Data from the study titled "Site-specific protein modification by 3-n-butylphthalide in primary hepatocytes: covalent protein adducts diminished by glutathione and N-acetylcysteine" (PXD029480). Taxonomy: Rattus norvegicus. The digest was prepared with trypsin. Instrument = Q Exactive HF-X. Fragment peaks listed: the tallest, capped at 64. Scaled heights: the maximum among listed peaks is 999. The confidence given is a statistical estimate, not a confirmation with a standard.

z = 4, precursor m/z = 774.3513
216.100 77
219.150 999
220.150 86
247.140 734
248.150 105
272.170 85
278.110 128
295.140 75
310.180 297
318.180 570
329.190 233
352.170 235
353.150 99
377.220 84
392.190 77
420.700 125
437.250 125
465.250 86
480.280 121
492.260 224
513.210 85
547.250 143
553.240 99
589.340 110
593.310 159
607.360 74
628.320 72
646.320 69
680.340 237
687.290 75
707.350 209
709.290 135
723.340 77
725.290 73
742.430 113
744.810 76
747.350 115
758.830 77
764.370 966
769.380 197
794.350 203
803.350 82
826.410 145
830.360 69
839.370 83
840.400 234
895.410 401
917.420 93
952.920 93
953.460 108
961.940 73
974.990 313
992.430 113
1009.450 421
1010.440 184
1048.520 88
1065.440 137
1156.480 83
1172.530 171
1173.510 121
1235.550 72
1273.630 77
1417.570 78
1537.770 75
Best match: FVAVN[Deamidated]GATAHPHYDPDGTAYNMGNTYGPR - more likely than not
Precursor neutral mass: 3093.376 Da
Peak labels: 216.100: internal NT | 219.150: a(2)+ | 247.140: b(2)+ | 272.170: y(2)+ | 318.180: b(3)+ | 329.190: y(3)+ | 492.260: y(4)+ | 513.210: internal PHYD | 593.310: y(5)+ | 707.350: y(6)+ | 725.290: internal PHYDPD | 747.350: y(7)-NH3+ | 758.830: y(14)++ | 764.370: y(7)+ | 895.410: y(8)+ | 917.420: b(18)-H2O++ | 952.920: b(19)-H2O++ | 961.940: b(19)++ | 992.430: y(9)-NH3+ | 1009.450: y(9)+ | 1048.520: b(11)-H2O+ | 1172.530: y(10)+